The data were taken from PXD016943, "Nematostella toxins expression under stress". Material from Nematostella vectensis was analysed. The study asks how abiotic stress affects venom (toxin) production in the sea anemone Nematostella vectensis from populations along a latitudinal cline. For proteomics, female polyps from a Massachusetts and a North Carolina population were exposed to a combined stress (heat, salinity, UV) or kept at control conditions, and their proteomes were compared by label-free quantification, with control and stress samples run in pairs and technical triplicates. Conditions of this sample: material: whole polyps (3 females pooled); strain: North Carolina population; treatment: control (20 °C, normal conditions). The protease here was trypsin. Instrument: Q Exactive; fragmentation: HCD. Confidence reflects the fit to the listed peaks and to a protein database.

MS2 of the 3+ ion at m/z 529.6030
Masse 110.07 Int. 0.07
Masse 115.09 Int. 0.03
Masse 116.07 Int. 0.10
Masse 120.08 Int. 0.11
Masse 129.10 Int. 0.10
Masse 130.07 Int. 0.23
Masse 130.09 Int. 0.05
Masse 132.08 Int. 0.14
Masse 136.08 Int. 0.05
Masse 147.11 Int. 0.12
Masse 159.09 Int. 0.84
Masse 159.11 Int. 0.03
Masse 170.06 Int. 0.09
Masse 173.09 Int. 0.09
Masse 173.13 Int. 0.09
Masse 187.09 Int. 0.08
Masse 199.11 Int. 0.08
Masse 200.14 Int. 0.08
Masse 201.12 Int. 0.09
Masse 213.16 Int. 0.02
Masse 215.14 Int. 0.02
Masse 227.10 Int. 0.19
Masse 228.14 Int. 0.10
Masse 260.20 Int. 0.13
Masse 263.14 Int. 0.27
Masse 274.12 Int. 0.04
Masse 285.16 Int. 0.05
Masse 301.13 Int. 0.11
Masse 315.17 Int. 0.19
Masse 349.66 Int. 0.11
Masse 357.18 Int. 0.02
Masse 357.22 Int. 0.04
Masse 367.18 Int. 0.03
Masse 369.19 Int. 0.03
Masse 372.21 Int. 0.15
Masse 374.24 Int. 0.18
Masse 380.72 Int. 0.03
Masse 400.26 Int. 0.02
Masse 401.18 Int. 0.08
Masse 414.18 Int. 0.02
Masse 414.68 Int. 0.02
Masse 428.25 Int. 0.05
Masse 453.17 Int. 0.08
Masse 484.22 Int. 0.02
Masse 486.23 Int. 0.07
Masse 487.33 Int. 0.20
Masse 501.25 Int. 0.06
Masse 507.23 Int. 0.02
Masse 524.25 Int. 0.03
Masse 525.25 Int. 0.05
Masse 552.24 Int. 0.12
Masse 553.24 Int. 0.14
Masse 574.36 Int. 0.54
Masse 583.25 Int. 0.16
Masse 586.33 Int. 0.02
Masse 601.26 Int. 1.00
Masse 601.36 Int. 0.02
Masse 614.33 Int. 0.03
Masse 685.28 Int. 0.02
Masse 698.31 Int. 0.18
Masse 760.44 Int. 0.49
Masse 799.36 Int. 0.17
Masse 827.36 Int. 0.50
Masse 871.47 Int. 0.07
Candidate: AEREDPEWSLNIK
Certainty: firm, 99%
Mods: none
Chemical formula: C69H107N19O24
Theoretical neutral mass: 1585.7736 Da
Precursor mass error: +8.5 ppm
Matched intensity: 76%
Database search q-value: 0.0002
Protein match: Vitellogenin (NEMVEDRAFT_v1g205229, A7S177)
Organism: Nematostella vectensis
Precursor neutral mass: 1585.787 Da
Matched peaks: {"y1-H2O": 129.10, "y1-NH3": 130.09, "y1": 147.11, "imm W": 159.09, "a2": 173.09, "internal SL-CO": 173.13, "internal PE-CO": 199.11, "internal LN-CO": 200.14, "internal SL": 201.12, "internal PE": 227.10, "internal LN": 228.14, "y2": 260.20, "internal WS": 274.12, "b5²⁺": 301.13, "internal SLN": 315.17, "b6²⁺": 349.66, "y6-NH3²⁺": 372.21, "y3": 374.24, "y6²⁺": 380.72, "internal RED": 401.18, "b7²⁺": 414.18, "internal SLNI": 428.25, "b4": 486.23, "y4": 487.33, "internal WSLN": 501.25, "b8²⁺": 507.23, "y5": 574.36, "b5-H2O": 583.25, "b5": 601.26, "b6": 698.31, "y6": 760.44, "a7": 799.36, "b7": 827.36, "y7-H2O": 871.47}